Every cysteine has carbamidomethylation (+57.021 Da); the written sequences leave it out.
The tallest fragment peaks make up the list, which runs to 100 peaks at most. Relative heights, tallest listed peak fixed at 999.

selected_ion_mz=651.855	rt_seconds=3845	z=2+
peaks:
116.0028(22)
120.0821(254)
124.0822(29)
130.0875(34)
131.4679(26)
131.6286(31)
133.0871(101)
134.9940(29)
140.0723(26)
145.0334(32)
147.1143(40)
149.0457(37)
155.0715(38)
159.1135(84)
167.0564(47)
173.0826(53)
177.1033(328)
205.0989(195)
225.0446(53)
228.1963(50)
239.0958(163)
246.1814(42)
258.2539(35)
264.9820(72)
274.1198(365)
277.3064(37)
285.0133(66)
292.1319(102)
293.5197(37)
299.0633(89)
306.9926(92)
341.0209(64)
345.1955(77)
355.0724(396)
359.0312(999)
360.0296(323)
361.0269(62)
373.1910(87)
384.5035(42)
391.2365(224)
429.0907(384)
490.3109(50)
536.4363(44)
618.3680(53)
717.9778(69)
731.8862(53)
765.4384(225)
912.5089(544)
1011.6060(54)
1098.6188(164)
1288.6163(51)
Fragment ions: y1 +K = 147.1143; y2 +V = 246.1814; y4 +ML = 490.3109; y5 +Q = 618.3680; y6 +F = 765.4384; y7 +F = 912.5089; y9 +SV = 1098.6188; b2 +GF = 205.0989; b3 +S = 292.1319; y1-NH3 = 130.0875; b3-H2O = 274.1198; b4-H2O = 373.1910; a2 = 177.1033; F immonium = 120.0821
ID: GFSVFFQMLVK
Match probability: 99%
Molecular formula: C64H95N13O14S; Organism: Homo sapiens; Precursor neutral mass: 1301.695 Da; Order taken from the database: G1-F2, M8-L9

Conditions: Sample: Homo sapiens. The protein sample was treated with trypsin for digestion. Fragmentation type: HCD.